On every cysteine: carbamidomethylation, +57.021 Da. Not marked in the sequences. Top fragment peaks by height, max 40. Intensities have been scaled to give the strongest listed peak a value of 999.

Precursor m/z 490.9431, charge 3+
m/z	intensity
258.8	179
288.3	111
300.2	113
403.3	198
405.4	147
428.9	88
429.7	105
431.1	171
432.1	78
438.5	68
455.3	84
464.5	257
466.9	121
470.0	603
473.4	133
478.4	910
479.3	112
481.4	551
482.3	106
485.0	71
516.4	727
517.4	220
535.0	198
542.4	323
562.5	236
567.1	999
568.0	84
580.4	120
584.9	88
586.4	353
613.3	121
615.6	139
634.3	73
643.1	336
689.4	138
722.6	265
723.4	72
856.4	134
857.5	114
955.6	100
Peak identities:
mz,ion
288.3,y2+ +IR
403.3,y3+ +D
516.4,y4+ +I
258.8,y4++
615.6,y5+ +V
429.7,y7++ +DQ
586.4,y10++ +SLL
643.1,y11++ +L
300.2,b3+ +DAL
613.3,b6+ +SLL
856.4,b8+ +DQ
428.9,b8++
955.6,b9+ +V
478.4,b9++
535.0,b10++ +I
485.0,prec-H2O+++
517.4,y4+ iso1
Peptide call: DALSLLDQVIDIR
Confidence: 99%
PTMs: none | Formula: C64H111N17O22 | Precursor mass error: -1.0 ppm | Order not fixed by the main ion series: D1-A2, S4-L6, D7-Q8, I12-R13

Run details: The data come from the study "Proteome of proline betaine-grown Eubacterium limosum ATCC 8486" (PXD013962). Origin (species): Eubacterium limosum. Conditions of this sample: strain: ATCC 8486; material: cells; medium: defined medium with 50 mM proline betaine; treatment: growth substrate proline betaine. Digest: trypsin. Acquired on Orbitrap Fusion. Fragment m/z values are accurate only to about 0.5.